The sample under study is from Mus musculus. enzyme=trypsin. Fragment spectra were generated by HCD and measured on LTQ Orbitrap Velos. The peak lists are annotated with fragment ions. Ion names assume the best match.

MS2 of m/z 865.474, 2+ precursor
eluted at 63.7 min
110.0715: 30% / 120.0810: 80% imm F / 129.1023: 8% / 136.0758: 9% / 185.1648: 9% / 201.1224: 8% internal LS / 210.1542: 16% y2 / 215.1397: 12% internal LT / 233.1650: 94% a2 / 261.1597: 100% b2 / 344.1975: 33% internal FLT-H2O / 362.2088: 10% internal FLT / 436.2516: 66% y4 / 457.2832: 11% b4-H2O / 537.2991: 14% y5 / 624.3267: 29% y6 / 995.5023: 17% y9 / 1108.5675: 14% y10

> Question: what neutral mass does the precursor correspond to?
The m/z less the proton mass (1.00728), all multiplied by 2, is 1728.933 Da.

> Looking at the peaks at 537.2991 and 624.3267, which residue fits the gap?
Gap: 87.0276 | Match: serine (S) | Residue mass: 87.0320

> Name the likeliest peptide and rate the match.
1. IFLTFLEELSTPEGK[Label:13C(6)] (prob. 95%)

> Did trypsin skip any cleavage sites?
There are none.